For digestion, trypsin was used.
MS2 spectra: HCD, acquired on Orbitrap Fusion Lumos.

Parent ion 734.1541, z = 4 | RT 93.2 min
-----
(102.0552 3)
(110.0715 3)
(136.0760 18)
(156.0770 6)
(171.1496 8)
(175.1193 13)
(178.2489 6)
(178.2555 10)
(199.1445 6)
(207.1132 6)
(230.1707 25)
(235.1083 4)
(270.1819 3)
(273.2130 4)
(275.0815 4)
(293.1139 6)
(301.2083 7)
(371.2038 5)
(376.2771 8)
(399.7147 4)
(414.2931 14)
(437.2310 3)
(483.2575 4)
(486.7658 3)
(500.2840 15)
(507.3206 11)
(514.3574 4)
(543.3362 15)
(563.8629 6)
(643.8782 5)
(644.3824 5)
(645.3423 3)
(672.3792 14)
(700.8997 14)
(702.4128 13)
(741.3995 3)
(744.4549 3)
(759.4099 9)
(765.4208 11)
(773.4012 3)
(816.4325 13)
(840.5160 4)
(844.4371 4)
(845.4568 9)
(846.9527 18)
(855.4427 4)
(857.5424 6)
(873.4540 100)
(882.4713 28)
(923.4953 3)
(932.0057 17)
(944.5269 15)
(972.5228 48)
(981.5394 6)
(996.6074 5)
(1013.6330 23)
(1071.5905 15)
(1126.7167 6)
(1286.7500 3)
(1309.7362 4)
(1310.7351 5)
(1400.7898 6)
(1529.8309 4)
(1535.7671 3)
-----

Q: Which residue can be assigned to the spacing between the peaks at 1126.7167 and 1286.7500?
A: Observed 160.0333, residue mass 160.0306, matched to cysteine (C) with carbamidomethylation.

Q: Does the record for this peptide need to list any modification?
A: Yes, it has a TMT 6/10/11-plex tag on the N-terminus, carbamidomethylation on C15 and a TMT 6/10/11-plex tag on K19.

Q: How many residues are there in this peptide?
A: Peptide length = 23 residues.

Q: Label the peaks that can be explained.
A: 102.06 is imm. E | 136.08 is imm. Y | 171.15 is internal VV-CO | 175.12 is y1 | 199.14 is internal VV | 207.11 is internal AY-CO | 230.17 is cleaved tag | 235.11 is internal AY | 270.18 is internal VVA | 273.21 is a1 | 275.08 is internal NC[Carbamidomethyl] | 293.11 is internal YE | 301.21 is b1 | 414.29 is b2 | 483.26 is y4-NH3 | 500.28 is y4 | 507.32 is y7++ | 514.36 is internal GVK[TMT6plex] | 543.34 is b3 | 563.86 is y8++ | 643.88 is y9++ | 644.38 is a4 | 672.38 is b4 | 700.90 is y10++ | 741.40 is b5-H2O | 759.41 is b5 | 765.42 is y11++ | 816.43 is b6 | 840.52 is y5-NH3 | 845.46 is a7 | 846.95 is y12++ | 855.44 is b7-H2O | 857.54 is y5 | 873.45 is b7 | 882.47 is y13++ | 923.50 is y14-NH3++ | 932.01 is y14++ | 944.53 is a8 | 972.52 is b8 | 981.54 is y15++ | 996.61 is y7-NH3 | 1013.63 is y7 | 1071.59 is b9 | 1126.72 is y8 | 1286.75 is y9 | 1400.79 is y10 | 1529.83 is y11

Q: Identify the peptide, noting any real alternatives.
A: [TMT6plex]-AIEESGGVVVAYENC[Carbamidomethyl]IGVK[TMT6plex]PVER - firm, 99%